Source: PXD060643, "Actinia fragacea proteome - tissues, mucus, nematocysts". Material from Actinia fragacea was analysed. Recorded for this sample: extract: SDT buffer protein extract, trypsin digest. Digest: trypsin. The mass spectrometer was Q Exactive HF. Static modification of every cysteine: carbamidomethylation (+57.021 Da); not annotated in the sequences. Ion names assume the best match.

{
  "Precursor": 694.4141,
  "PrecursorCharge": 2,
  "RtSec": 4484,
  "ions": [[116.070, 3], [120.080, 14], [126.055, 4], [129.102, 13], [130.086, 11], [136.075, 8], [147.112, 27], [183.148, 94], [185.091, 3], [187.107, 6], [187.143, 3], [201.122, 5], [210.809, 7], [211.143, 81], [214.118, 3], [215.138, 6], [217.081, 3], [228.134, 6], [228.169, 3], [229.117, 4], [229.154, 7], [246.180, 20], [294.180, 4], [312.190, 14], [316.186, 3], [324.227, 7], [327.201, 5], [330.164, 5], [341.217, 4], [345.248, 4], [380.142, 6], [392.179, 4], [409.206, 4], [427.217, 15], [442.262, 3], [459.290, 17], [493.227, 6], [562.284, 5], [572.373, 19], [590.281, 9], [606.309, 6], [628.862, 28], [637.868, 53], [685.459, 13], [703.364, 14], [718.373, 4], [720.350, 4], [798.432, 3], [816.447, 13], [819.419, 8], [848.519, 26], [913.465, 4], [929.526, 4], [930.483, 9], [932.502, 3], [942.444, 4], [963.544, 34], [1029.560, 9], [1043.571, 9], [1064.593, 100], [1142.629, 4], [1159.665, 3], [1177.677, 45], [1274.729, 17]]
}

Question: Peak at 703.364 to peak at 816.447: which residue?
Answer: A residue mass of 113.084, that of leucine or isoleucine (L/I), matches the observed gap of 113.083.

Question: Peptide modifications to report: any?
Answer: None to report.

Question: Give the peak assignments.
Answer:
- y1 +K, 147.112
- y2 +V, 246.180
- y3 +V, 345.248
- y4 +N, 459.290
- y5 +L, 572.373
- y6 +I, 685.459
- y7 +Y, 848.519
- y8 +D, 963.544
- y9 +T, 1064.593
- y10 +L, 1177.677
- y11 +P, 1274.729
- y11(2+), 637.868
- b2 +IP, 211.143
- b3 +L, 324.227
- b6 +TDY, 703.364
- b7 +I, 816.447
- b8 +L, 929.526
- b9 +N, 1043.571
- b10 +V, 1142.629
- y1-H2O, 129.102
- y1-NH3, 130.086
- y2-H2O, 228.169
- y2-NH3, 229.154
- y4-NH3, 442.262
- y10-H2O, 1159.665
- y11-H2O(2+), 628.862
- b7-H2O, 798.432
- a2, 183.148
- int. LT-CO, 187.143
- int. NV, 214.118
- int. LT, 215.138
- int. TD, 217.081
- int. LN, 228.134
- int. PLT-H2O, 294.180
- int. PLT, 312.190
- int. LNV, 327.201
- int. LTD, 330.164
- int. ILN, 341.217
- int. TDY, 380.142
- int. DYI, 392.179
- int. PLTD, 427.217
- int. LTDY, 493.227
- int. PLTDY, 590.281
- imm Y, 136.075

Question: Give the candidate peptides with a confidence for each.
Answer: {"IPLTDYILNVVK": "very strong"}

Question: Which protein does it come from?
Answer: HECT-type E3 ubiquitin transferase (LOC116307541, A0A6P8J272, Actinia tenebrosa), residues 836 to 847.

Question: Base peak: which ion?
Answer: You are looking at y9 at m/z 1064.593, which corresponds to the last 9 residues (TDYILNVVK), charge 1+.

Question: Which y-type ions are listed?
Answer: y1, y2, y3, y4, y5, y6, y7, y8, y9, y10 and y11.